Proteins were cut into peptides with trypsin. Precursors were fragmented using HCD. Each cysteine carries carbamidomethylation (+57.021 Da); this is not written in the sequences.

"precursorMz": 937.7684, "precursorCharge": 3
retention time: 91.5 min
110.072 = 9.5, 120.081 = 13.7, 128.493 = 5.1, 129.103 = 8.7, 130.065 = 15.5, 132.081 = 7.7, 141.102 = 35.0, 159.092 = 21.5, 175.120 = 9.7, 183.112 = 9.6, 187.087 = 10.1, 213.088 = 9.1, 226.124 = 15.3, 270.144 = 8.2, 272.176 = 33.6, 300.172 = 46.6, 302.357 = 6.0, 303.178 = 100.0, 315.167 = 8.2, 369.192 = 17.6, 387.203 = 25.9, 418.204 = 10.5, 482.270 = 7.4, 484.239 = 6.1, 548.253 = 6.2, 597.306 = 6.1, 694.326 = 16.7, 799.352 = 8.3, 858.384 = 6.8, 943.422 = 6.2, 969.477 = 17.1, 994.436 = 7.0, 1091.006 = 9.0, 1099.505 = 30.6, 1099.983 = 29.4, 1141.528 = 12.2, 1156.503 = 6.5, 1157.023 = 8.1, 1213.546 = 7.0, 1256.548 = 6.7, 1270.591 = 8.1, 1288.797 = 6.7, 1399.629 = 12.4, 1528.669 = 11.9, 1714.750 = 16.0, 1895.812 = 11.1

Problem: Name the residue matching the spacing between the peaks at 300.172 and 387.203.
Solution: The step is 87.031; serine (S) has residue mass 87.032 and matches it.

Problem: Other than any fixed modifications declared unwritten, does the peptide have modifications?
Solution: Yes. Modification entry: deamidation on N21.

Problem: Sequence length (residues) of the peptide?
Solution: 23 residues in total.

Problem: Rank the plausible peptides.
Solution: LWSLNPDTGLWEEEGDFKFEN(deam)QR
Confidence: very high
Close rivals: -

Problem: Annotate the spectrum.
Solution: 120.081 [Imm-F] | 159.092 [Imm-W] | 175.120 [y1] | 213.088 [internal PD] | 272.176 [a2] | 300.172 [b2] | 303.178 [y2] | 315.167 [internal SLN] | 369.192 [b3-H2O] | 387.203 [b3] | 418.204 [y3] | 482.270 [b4-H2O] | 484.239 [internal PDTGL] | 597.306 [b5-NH3] | 694.326 [y5] | 969.477 [y7] | 1099.505 [y18(2+)] | 1141.528 [y9] | 1156.503 [y19(2+)] | 1256.548 [y21(2+)] | 1270.591 [y10] | 1399.629 [y11] | 1528.669 [y12] | 1714.750 [y13]

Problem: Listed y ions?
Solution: y1, y2, y3, y5, y7, y9, y10, y11, y12, y13, y18, y19 and y21.

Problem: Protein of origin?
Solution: Cartilage intermediate layer protein 1 (CILP, O75339), residues 698 to 720.

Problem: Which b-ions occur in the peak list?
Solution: b2 and b3.

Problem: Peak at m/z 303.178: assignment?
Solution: Identity of m/z 303.178: y2 - the last 2 residues (QR), charge 1+.